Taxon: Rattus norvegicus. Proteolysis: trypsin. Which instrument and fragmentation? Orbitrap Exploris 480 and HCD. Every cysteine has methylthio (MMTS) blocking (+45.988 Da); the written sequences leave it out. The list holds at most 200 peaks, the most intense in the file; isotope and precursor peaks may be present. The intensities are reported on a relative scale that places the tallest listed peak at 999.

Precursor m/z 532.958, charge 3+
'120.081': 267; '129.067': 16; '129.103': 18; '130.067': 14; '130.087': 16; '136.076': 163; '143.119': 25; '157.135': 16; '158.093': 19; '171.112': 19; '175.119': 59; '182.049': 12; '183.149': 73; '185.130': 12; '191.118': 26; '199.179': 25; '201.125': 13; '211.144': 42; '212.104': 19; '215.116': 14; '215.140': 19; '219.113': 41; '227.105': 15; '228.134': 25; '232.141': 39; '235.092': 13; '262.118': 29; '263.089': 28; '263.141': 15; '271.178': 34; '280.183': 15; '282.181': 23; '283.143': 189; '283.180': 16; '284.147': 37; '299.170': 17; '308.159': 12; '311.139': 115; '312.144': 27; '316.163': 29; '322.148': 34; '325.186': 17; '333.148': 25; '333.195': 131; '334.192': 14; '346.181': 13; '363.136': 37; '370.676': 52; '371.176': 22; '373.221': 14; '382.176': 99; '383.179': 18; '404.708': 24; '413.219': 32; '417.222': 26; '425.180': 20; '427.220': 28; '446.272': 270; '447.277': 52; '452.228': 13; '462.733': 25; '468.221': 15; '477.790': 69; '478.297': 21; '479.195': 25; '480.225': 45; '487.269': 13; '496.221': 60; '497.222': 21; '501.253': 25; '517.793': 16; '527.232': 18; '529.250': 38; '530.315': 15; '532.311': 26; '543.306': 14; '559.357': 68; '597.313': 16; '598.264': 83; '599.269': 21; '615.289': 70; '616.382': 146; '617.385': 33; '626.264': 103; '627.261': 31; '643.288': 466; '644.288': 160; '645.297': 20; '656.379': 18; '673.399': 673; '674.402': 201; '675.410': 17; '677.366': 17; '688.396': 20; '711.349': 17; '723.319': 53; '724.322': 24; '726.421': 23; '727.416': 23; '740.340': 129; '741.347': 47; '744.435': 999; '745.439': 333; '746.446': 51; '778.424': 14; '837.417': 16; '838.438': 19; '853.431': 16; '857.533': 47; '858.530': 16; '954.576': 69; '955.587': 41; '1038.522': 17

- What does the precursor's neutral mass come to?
  M = (m/z − 1.00728) × 3 = 1595.852 Da.

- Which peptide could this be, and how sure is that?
  FYAFNPLAGGLLTGR
Confidence: confident, 99%

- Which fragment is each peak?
  120.081 is imm(F); 129.067 is internal AG; 136.076 is imm(Y); 143.119 is internal GL-CO; 157.135 is internal LA-CO; 158.093 is y1-NH3+; 171.112 is internal GL; 175.119 is y1+; 183.149 is internal PL-CO; 185.130 is internal LA; 191.118 is internal AF-CO; 211.144 is internal PL; 212.104 is internal NP; 215.116 is y2-NH3+; 215.140 is internal LT; 219.113 is internal AF; 228.134 is internal GGL; 232.141 is y2+; 262.118 is internal FN; 271.178 is y5-H2O++; 280.183 is y5++; 282.181 is internal PLA; 283.143 is a2+; 284.147 is a2+ isotope; 299.170 is internal LAGG; 311.139 is b2+; 312.144 is b2+ isotope; 316.163 is y3-NH3+; 325.186 is internal NPL; 382.176 is b3+; 383.179 is b3+ isotope; 446.272 is y4+; 447.277 is y4+ isotope; 477.790 is y10++; 496.221 is internal YAFN; 497.222 is internal YAFN isotope; 501.253 is a4+; 529.250 is b4+; 559.357 is y5+; 615.289 is a5+; 616.382 is y6+; 617.385 is y6+ isotope; 626.264 is b5-NH3+; 627.261 is b5-NH3+ isotope; 643.288 is b5+; 644.288 is b5+ isotope; 645.297 is b5+ 2nd isotope; 656.379 is y7-NH3+; 673.399 is y7+; 674.402 is y7+ isotope; 675.410 is y7+ 2nd isotope; 723.319 is b6-NH3+; 724.322 is b6-NH3+ isotope; 726.421 is y8-H2O+; 740.340 is b6+; 741.347 is b6+ isotope; 744.435 is y8+; 745.439 is y8+ isotope; 746.446 is y8+ 2nd isotope; 853.431 is b7+; 954.576 is y10+; 955.587 is y10+ isotope